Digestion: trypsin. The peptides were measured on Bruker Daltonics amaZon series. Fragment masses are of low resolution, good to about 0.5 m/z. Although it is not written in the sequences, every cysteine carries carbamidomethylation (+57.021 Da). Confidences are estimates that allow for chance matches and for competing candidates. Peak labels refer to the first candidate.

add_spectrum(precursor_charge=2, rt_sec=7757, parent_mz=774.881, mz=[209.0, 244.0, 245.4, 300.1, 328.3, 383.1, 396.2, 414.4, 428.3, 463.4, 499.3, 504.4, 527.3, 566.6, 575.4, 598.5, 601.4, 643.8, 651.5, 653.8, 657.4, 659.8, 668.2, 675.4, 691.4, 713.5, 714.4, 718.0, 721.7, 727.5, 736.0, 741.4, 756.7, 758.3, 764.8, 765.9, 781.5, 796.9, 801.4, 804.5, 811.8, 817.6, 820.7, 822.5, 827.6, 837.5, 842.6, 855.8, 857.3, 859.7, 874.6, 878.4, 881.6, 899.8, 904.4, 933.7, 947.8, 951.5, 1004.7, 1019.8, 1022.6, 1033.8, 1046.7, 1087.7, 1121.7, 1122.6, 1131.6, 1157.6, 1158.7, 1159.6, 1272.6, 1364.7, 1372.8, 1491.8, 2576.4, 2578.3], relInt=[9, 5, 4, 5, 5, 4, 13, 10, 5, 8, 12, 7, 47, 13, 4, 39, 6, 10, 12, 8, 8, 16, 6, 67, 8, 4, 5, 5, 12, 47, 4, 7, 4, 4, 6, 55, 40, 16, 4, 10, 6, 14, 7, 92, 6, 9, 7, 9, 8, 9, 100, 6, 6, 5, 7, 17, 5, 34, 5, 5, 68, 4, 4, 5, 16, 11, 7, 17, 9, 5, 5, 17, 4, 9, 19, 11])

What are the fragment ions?
463.4 = y4, 675.4 = y6, 822.5 = y7, 951.5 = y8, 1022.6 = y9, 1121.7 = y10, 428.3 = b5, 527.3 = b6, 598.5 = b7, 727.5 = b8, 874.6 = b9, 1157.6 = b12, 657.4 = y6-H2O, 804.5 = y7-H2O, 1004.7 = y9-H2O, 499.3 = a6, 765.9 = prec-H2O^2+, 1122.6 = y10 isotope, 1158.7 = b12 isotope

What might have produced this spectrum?
DLAGAVAEFPDAMNK - confident

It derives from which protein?
Cytoplasmic protein (dnl_19780, A0A975B6I3), residues 76 to 90.

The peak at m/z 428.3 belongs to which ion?
m/z 428.3: b5, the first 5 residues (DLAGA), charge 1+.

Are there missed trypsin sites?
None were missed.